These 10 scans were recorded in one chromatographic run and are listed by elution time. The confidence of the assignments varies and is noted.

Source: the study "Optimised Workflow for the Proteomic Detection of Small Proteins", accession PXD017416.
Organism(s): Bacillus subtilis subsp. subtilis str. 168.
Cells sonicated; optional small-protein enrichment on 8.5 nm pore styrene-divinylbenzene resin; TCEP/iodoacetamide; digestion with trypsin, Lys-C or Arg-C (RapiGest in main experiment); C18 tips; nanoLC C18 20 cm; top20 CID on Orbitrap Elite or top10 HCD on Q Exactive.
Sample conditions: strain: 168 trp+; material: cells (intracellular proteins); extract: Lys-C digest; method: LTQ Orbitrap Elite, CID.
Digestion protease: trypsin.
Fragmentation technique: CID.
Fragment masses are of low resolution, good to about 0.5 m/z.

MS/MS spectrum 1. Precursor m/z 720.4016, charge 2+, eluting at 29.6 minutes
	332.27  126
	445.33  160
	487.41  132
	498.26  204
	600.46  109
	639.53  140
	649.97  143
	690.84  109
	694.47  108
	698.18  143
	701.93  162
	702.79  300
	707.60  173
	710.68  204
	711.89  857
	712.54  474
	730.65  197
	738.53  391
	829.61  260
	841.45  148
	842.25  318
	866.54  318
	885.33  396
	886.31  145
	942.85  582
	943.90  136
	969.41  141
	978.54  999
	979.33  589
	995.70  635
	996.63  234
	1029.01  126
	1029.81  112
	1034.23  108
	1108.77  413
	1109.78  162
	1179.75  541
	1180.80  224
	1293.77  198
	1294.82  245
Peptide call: (+26.02)-RAGINTVQELANK
Match probability: 35%
Peak labels:
- 711.89: precursor-H2O++
- 995.70: b9
- 1179.75: b11
- 1108.77: b10
- 738.53: b7
- 866.54: b8
- 996.63: b9 isotope
- 1180.80: b11 isotope
- 1293.77: b12
- 1109.78: b10 isotope
- 445.33: y4
- 639.53: b6
- 332.27: y3

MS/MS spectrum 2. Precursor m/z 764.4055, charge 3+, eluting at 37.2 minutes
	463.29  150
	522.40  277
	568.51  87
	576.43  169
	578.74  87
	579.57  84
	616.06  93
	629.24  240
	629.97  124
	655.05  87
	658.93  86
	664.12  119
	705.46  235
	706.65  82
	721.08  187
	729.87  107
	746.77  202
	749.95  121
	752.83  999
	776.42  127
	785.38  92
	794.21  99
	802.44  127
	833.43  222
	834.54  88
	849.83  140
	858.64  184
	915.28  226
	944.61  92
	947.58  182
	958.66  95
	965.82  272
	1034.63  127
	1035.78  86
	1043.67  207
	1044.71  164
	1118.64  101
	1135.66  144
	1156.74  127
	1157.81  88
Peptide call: unknown

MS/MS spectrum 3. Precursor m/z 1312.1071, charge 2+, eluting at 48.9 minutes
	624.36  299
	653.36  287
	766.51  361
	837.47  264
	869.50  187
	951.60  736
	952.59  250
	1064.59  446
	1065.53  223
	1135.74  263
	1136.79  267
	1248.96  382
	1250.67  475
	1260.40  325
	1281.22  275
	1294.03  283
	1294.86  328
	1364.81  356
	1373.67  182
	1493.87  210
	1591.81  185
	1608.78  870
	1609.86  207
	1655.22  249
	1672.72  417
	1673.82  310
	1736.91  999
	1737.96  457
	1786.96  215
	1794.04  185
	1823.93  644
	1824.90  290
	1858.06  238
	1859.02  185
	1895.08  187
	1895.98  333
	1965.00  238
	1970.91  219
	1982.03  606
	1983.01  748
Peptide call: GAE(+57.02)ITISASGADENDALNALEETM(+15.99)K
Match probability: 50%
Alternative assignments: (+57.02)-GAEITISASGADENDALNALEETM(+15.99)K - 5%
Peak labels (best match):
- 1736.91: y16
- 1608.78: y14
- 1983.01: y19 isotope
- 951.60: y8
- 1823.93: y17
- 1982.03: y19
- 1250.67: y11
- 1737.96: y16 isotope
- 1064.59: y9
- 766.51: y6
- 1364.81: y12
- 624.36: b6-H2O
- 1824.90: y17 isotope
- 653.36: y5
- 837.47: y7
- 1135.74: y10
- 952.59: y8 isotope
- 1965.00: y19-NH3
- 1858.06: b19
- 1065.53: y9 isotope
- 1970.91: b20
- 1786.96: b18
- 1493.87: y13
- 1609.86: y14 isotope
- 1895.08: y18
- 1591.81: y14-NH3
- 1859.02: b19 isotope
- 1373.67: b14

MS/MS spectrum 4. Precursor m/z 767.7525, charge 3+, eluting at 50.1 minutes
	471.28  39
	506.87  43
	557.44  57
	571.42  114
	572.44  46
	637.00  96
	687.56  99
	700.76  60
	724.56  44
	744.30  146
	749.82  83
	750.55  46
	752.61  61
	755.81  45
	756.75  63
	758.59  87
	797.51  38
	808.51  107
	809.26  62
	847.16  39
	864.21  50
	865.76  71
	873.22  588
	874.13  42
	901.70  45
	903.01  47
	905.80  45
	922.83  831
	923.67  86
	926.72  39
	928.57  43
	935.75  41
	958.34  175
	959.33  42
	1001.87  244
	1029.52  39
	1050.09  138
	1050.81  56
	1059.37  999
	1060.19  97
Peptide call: AIDSAVEELTFIAGQK(+57.02)PVVTR
Match probability: 85%
Elemental formula: C102H169N27O33 | Mass error: -0.8 ppm | Bond coverage: 10 of 20
Peak labels:
- 1059.37: y19++
- 922.83: y16++
- 873.22: y15++
- 1001.87: y18++
- 958.34: y17++
- 744.30: y13++ or y20+++
- 1050.09: y19-H2O++
- 571.42: y5
- 808.51: y14++
- 687.56: y12++
- 637.00: y11++
- 756.75: y6
- 557.44: b6
- 572.44: y5 isotope
- 928.57: b9
- 1029.52: b10
- 797.51: b8-H2O

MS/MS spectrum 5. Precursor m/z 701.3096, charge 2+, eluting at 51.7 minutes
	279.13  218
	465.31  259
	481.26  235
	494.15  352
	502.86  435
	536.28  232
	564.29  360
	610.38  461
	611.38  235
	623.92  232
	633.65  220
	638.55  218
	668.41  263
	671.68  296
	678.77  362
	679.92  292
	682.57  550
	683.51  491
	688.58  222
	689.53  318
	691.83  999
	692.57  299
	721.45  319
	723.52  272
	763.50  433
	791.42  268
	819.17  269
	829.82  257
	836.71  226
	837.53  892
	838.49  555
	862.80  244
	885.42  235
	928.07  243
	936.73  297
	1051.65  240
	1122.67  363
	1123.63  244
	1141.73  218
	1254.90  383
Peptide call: YDADVNLEYNGK via the M+1 peak
Match probability: 80%
Alternative assignments: YDADVN(+0.98)LEYNGK - 10%
Peak labels (best match):
- 691.83: precursor-H2O++
- 837.53: y7
- 838.49: y7 isotope
- 610.38: y5
- 1122.67: y10
- 564.29: b5
- 936.73: y8
- 723.52: y6
- 791.42: b7
- 465.31: b4
- 1123.63: y10 isotope
- 1051.65: y9
- 611.38: y5 isotope
- 481.26: y4
- 536.28: a5
- 279.13: b2

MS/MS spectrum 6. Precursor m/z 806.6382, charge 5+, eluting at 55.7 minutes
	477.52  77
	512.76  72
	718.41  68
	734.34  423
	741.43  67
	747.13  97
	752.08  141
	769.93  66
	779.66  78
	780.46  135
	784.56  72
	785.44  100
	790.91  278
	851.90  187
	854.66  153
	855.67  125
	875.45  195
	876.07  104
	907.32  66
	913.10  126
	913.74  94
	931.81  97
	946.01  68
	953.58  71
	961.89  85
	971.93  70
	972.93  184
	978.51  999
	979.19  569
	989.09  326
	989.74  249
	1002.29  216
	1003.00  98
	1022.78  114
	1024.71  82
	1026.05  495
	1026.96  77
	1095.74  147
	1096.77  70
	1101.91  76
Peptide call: AIVRDGEIVAAPVLALSLSFDHRMIDGATAQNALNHIK via the M+2 peak
Match probability: 85%
Elemental formula: C177H292N52O53S | Bond coverage: 8 of 37
Peak labels:
- 978.51: y27+++
- 875.45: y24+++
- 854.66: b8
- 1095.74: b11
- 913.10: y25+++
- 1003.00: y18++ or b20-H2O++
- 747.13: y20+++
- 1024.71: b10
- 477.52: b9++
- 512.76: b10++
- 953.58: b9
- 1096.77: b11 isotope
- 741.43: b7

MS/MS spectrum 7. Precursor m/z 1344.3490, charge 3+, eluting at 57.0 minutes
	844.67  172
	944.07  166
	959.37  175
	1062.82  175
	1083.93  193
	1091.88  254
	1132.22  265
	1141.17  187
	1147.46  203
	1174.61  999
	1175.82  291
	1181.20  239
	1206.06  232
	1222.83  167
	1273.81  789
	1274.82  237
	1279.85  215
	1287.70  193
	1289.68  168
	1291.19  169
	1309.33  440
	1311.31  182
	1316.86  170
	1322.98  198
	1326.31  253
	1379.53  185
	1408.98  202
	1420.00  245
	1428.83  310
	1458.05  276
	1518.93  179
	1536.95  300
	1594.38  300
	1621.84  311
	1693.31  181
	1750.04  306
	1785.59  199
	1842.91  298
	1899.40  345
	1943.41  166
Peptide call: VIGVGGGGNNAVNRM(+15.99)IENEVQGVEYIAVNTDAQALNLSK via the M+1 peak
Match probability: 45%
Alternative assignments: VIGVGGGGNNAVNR(+0.98)M(+15.99)IENEVQGVEYIAVNTDAQALNLSK - 10%; VIGVGGGGNNAVNRM(+15.99)IENEVQ(+0.98)GVEYIAVNTDAQALNLSK - 10%
Peak labels (best match):
- 1174.61: y11
- 1273.81: y12
- 1899.40: b37++
- 1428.83: b28++
- 1750.04: y16
- 1458.05: y14
- 1091.88: b22++
- 1420.00: b28-H2O++
- 1274.82: y12 isotope
- 1206.06: b24++
- 1785.59: b35++
- 1141.17: b23++
- 1379.53: b27++
- 1311.31: y38+++
- 1693.31: b33++
- 844.67: y8

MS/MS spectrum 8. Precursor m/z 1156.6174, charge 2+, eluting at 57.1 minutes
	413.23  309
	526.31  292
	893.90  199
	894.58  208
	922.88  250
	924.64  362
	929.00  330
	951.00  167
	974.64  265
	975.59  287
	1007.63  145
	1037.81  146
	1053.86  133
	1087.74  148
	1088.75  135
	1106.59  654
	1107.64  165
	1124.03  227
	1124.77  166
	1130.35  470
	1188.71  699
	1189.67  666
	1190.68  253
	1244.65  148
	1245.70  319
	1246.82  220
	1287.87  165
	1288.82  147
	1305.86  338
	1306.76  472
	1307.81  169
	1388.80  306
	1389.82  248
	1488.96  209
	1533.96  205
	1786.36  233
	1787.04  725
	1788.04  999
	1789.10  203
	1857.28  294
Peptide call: (+57.02)-LLEIPSDVTVTLNDNNTVAVK
Match probability: 35%
Peak labels:
- 1787.04: y17
- 1188.71: y11
- 1106.59: b10-H2O
- 924.64: b8
- 413.23: b3
- 1388.80: y13
- 526.31: b4
- 974.64: y9
- 1389.82: y13 isotope
- 893.90: y17++
- 951.00: y18++
- 1124.77: b10
- 1107.64: b10-H2O isotope
- 1287.87: y12
- 1087.74: y10
- 1288.82: y12 isotope
- 1007.63: b9-H2O

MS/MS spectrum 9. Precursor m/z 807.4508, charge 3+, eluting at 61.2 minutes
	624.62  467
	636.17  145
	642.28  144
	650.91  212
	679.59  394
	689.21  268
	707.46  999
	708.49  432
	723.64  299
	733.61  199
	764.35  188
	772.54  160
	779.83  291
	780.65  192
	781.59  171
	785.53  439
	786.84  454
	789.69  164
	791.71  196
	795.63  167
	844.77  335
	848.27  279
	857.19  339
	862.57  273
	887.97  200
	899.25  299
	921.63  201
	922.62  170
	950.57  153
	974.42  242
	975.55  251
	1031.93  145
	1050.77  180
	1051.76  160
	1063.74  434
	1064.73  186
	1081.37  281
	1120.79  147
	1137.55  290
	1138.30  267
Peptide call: (+57.02)-RIALLPGDGIGPEVLESATDVLK
Match probability: 55%
Peak labels:
- 624.62: b5
- 1063.74: b10
- 679.59: y13++
- 844.77: b16++
- 899.25: y18++
- 723.64: b14++
- 1081.37: b21++
- 862.57: y8
- 975.55: y9
- 974.42: b19++
- 650.91: y12++
- 887.97: b17++
- 733.61: y7
- 1064.73: b10 isotope
- 950.57: b9
- 1120.79: b11
- 1031.93: b20++

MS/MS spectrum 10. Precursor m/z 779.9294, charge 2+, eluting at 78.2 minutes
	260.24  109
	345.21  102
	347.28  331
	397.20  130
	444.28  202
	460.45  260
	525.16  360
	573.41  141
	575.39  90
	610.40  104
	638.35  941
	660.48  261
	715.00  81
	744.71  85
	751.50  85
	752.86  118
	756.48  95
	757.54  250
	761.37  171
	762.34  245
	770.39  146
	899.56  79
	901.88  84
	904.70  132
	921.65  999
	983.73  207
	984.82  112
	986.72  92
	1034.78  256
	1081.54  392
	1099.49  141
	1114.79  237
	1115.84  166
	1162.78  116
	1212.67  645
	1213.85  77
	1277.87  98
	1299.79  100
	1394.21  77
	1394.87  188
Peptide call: (+26.02)-EQIKVASGMELSLK
Match probability: 40%
Peak labels:
- 638.35: y12++
- 1212.67: b11
- 1081.54: b10-H2O
- 525.16: b4
- 347.28: y3
- 460.45: y4
- 1034.78: y10
- 1394.87: b13-H2O
- 1099.49: b10
- 397.20: b3
- 1162.78: y11
- 260.24: y2
- 1299.79: b12
- 1213.85: b11 isotope